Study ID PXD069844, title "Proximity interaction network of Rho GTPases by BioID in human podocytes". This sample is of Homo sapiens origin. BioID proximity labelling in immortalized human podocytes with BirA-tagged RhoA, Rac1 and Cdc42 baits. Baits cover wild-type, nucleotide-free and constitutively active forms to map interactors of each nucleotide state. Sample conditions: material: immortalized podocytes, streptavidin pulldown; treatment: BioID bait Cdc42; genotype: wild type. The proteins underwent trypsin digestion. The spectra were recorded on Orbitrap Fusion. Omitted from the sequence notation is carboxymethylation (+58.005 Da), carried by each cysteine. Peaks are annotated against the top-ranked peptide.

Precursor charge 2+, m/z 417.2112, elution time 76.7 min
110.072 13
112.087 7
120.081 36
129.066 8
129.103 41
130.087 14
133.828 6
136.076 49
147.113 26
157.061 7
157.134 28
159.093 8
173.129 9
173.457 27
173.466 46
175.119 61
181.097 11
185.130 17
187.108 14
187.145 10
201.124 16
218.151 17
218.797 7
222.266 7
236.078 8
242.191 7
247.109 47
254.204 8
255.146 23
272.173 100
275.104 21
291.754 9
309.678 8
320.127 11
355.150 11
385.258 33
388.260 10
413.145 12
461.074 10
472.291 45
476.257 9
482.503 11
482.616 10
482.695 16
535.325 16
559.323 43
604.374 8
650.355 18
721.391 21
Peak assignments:
272.173 y2
175.119 y1
136.076 imm Y
247.109 a2
472.291 y4
559.323 y5
385.258 y3
255.146 y2-17
275.104 b2
201.124 internal-SL
173.129 internal-SL-28
112.087 imm R-17
Rank 1: [-17.0265]-QYSSLPR - confident
Mods: cyclisation to pyroglutamate on the N-terminus
Precursor mass error: -0.1 ppm
Intensity explained: 45%
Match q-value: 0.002
Protein match: Partitioning defective 3 homolog (PARD3, Q8TEW0)
Location: 1220-1226
Observed mass: 832.408 Da
Residues the ladder does not order: Q1-Y2